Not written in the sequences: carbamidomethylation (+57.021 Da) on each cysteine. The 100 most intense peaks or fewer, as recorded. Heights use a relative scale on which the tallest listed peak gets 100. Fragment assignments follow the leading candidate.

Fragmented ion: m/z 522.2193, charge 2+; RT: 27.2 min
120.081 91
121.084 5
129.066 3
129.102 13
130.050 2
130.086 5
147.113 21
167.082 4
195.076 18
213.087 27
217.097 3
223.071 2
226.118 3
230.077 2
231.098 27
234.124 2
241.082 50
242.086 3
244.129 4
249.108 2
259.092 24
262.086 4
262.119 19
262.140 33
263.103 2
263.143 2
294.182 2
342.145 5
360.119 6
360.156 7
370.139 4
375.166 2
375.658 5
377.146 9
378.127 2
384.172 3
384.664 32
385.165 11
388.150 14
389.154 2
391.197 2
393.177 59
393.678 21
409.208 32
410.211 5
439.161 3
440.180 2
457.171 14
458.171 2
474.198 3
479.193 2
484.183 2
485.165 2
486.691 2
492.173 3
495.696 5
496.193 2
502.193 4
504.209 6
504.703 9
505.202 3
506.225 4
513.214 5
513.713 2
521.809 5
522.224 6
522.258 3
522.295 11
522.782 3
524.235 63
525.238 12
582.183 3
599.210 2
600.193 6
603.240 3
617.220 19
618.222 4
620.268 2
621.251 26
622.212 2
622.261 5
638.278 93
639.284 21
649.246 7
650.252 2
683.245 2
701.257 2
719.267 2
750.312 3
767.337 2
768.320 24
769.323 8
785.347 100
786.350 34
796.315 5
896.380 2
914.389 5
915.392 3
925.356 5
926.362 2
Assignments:
m/z 120.081: imm F
m/z 121.084: imm F+i
m/z 129.102: y1-H2O
m/z 130.086: y1-NH3
m/z 147.113: y1
m/z 230.077: int. ND
m/z 231.098: a2
m/z 234.124: int. FN-CO
m/z 241.082: b2-H2O
m/z 242.086: b2-H2O+i
m/z 244.129: y2-H2O
m/z 259.092: b2
m/z 262.119: int. FN
m/z 262.140: y2
m/z 263.103: int. DF
m/z 263.143: y2+i
m/z 377.146: int. FND
m/z 378.127: int. DFD
m/z 384.172: y6-H2O^2
m/z 384.664: y6-NH3^2
m/z 385.165: y6-NH3^2+i
m/z 388.150: b3-H2O
m/z 389.154: b3-H2O+i
m/z 391.197: y3-H2O
m/z 393.177: y6^2
m/z 393.678: y6^2+i
m/z 409.208: y3
m/z 410.211: y3+i
m/z 492.173: int. NDFD
m/z 502.193: b4-H2O
m/z 506.225: y4-H2O
m/z 513.214: prec-H2O^2
m/z 513.713: prec-H2O^2+i
m/z 524.235: y4
m/z 525.238: y4+i
m/z 617.220: b5-H2O
m/z 618.222: b5-H2O+i
m/z 620.268: y5-H2O
m/z 621.251: y5-NH3
m/z 638.278: y5
m/z 639.284: y5+i
m/z 767.337: y6-H2O
m/z 768.320: y6-NH3
m/z 769.323: y6-NH3+i
m/z 785.347: y6
m/z 786.350: y6+i
m/z 896.380: y7-H2O
m/z 914.389: y7
m/z 915.392: y7+i
Proposed sequence: EEFNDFDK
Certainty: very strong
Other contenders: nothing close
Modifications: none | Chemical formula: C46H62N10O18 | Precursor error: -0.3 ppm | Explained intensity: 80%

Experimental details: Conditions of this sample: run type: standard. How were the ions fragmented? By HCD. The sample consists of synthetic peptides.